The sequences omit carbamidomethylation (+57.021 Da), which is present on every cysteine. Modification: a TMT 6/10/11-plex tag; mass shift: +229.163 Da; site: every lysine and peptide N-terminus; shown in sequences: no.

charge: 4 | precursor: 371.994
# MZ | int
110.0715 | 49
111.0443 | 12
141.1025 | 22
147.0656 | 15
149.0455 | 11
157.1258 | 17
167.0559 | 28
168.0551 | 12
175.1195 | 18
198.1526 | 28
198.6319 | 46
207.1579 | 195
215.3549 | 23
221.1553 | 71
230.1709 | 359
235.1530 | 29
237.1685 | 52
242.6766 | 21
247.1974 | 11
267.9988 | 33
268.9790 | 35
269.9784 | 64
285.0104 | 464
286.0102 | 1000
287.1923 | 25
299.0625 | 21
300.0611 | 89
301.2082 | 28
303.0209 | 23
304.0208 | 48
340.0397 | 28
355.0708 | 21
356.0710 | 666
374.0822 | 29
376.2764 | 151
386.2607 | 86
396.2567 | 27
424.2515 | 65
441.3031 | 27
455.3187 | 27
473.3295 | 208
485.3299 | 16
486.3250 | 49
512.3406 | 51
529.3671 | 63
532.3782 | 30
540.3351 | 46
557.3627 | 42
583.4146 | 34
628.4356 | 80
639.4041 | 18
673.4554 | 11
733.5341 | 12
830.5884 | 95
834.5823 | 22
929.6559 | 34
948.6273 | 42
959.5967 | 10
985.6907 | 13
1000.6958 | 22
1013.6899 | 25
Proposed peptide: GHINTKK - 0.90
Molecular formula: C58[13C]12H120N15[15N]3O16; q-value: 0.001; Source protein: Zinc finger protein 654 (ZNF654, Q8IZM8); Position in protein: 522-528; Taxon: Homo sapiens
Marked peaks: intact tag at 230.1709; y1 at 376.2764; b2 at 424.2515; immonium H at 110.0715; y4 at 948.6273; a2 at 396.2567; b1 at 287.1923; y3 at 834.5823; y2 at 733.5341

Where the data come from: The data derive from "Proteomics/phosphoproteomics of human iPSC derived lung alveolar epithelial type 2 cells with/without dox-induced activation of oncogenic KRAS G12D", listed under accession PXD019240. In terms of species, the sample is from Homo sapiens. Proteolysis was carried out with trypsin. Mass spectrometer used: Q Exactive HF-X. Fragment m/z values are singly charged equivalents where a charge could be assigned, and as recorded otherwise.